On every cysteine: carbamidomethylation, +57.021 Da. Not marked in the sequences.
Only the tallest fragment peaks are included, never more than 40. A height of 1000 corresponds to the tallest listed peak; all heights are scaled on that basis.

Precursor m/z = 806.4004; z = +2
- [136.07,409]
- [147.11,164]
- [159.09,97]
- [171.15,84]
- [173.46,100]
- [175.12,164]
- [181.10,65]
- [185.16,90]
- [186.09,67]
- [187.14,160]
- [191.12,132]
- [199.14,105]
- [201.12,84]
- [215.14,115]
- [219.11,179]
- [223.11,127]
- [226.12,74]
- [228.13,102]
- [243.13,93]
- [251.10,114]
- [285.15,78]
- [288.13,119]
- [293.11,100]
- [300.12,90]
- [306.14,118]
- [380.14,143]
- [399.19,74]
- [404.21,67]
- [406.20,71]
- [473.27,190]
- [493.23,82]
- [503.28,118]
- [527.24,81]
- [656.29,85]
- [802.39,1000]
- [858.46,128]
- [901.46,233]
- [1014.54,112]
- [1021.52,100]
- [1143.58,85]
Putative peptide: FASYELVPTDVQDK (0.99)
Chemical formula: C73H110N16O25
Calculated monoisotopic mass: 1610.7828 Da
Intensity explained: 64%
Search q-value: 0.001
Neutral mass: 1610.786 Da
Order not fixed by the main ion series: F1-A2, P8-D13
Matched peaks:
- [136.07,409] (Imm-Y)
- [147.11,164] (y1)
- [159.09,97] (?)
- [171.15,84] (?)
- [173.46,100] (?)
- [175.12,164] (?)
- [181.10,65] (?)
- [185.16,90] (?)
- [186.09,67] (?)
- [187.14,160] (?)
- [191.12,132] (a2)
- [199.14,105] (?)
- [201.12,84] (?)
- [215.14,115] (internal-EL-CO)
- [219.11,179] (b2)
- [223.11,127] (internal-SY-CO)
- [226.12,74] (?)
- [228.13,102] (internal-VQ)
- [243.13,93] (internal-EL)
- [251.10,114] (internal-SY)
- [285.15,78] (?)
- [288.13,119] (b3-H2O)
- [293.11,100] (internal-YE)
- [300.12,90] (?)
- [306.14,118] (b3)
- [380.14,143] (internal-SYE)
- [399.19,74] (?)
- [404.21,67] (?)
- [406.20,71] (internal-YEL)
- [473.27,190] (?)
- [493.23,82] (internal-SYEL)
- [503.28,118] (?)
- [527.24,81] (?)
- [656.29,85] (internal-PTDVQD)
- [802.39,1000] (y7)
- [858.46,128] (?)
- [901.46,233] (y8)
- [1014.54,112] (y9)
- [1021.52,100] (?)
- [1143.58,85] (y10)

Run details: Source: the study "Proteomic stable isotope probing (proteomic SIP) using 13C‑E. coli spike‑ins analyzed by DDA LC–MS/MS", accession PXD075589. Conditions of this sample: organism: mouse gut microbiome with Escherichia coli spike-in; material: feces peptides spiked with E. coli peptides; treatment: 13C-labeled E. coli peptide spike-in; dose: 50 atom% 13C. The protease here was trypsin. Peptides were fragmented with HCD and the spectra were recorded on Orbitrap Fusion.